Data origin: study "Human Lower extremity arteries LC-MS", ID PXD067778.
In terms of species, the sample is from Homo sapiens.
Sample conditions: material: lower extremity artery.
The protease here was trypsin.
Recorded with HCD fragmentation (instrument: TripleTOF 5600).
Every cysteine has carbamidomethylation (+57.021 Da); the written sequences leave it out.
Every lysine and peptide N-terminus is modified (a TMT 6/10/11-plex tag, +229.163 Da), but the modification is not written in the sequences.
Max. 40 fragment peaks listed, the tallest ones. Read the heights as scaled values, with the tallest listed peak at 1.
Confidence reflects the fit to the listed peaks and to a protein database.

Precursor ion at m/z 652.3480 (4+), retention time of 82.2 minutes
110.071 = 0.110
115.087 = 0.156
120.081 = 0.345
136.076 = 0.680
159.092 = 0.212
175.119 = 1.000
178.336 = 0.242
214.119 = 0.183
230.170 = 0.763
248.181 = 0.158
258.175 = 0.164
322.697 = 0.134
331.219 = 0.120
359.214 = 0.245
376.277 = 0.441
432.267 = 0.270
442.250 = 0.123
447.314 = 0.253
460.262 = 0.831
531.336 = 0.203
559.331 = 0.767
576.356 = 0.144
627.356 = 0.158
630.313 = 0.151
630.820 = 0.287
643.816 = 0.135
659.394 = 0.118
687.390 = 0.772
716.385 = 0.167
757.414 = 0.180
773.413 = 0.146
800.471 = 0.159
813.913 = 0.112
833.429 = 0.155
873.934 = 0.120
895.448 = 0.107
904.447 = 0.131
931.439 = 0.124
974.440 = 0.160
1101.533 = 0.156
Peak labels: 175.119 [y1], 331.219 [y2], 258.175 [y4^2+], 322.697 [y5^2+], 359.214 [b1], 460.262 [b2], 559.331 [b3], 687.390 [b4], 800.471 [b5], 627.356 [y5-NH3], 813.913 [y13-NH3^2+], 895.448 [y14-NH3^2+], 442.250 [b2-H2O], 432.267 [a2], 531.336 [a3], 659.394 [a4], 136.076 [imm Y], 230.170 [cleaved tag]
Assignment: ETVQLYEDEVRELEEALRR
Match probability: 99%
Also possible: nothing close
Modifications: only the fixed ones
Formula: C109[13C]4H185N30[15N]O39
Theoretical neutral mass: 2605.3550 Da
Error: +3.0 ppm
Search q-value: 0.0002
Protein match: Synemin (SYNM, O15061)
Observed mass: 2605.363 Da
Order taken from the database: Y6-E14, A16-L17